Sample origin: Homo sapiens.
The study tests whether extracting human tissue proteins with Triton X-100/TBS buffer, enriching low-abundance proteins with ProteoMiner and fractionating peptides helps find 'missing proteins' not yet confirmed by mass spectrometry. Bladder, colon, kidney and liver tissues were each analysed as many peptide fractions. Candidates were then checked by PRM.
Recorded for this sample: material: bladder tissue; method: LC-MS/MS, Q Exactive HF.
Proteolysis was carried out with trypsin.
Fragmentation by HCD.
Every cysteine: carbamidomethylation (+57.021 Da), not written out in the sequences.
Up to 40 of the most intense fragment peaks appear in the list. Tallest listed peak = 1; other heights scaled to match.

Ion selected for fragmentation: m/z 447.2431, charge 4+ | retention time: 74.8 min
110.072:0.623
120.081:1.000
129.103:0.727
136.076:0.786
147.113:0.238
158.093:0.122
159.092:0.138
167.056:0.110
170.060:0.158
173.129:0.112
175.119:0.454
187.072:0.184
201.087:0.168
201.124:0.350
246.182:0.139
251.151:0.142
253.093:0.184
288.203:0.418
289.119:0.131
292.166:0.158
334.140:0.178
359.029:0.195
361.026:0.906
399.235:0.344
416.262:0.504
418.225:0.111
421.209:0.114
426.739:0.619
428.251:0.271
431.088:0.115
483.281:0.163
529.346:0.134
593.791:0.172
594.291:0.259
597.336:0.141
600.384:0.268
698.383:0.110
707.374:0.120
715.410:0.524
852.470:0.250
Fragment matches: [(175.119, "y1 +R"), (288.203, "y2 +I"), (416.262, "y3 +Q"), (529.346, "y4 +L"), (600.384, "y5 +A"), (715.410, "y6 +D"), (852.470, "y7 +H"), (426.739, "y7++"), (483.281, "y8++ +L"), (597.336, "y10++ +DL"), (292.166, "b2 +YK"), (421.209, "b3 +E"), (593.791, "b10++"), (158.093, "y1-NH3"), (399.235, "y3-NH3"), (698.383, "y6-NH3"), (418.225, "y7-NH3++"), (187.072, "int(DA)"), (201.087, "int(EA)"), (251.151, "int(LH)"), (253.093, "int(HD)"), (110.072, "immonium H"), (136.076, "immonium Y")]
Top candidate: YKEATDLLHDALQIR, 0.99
Theoretical neutral mass: 1784.9421 Da
Protein: Kinesin light chain 3 (KLC3, Q6P597)
Protein's organism: Homo sapiens
Precursor neutral mass: 1784.943 Da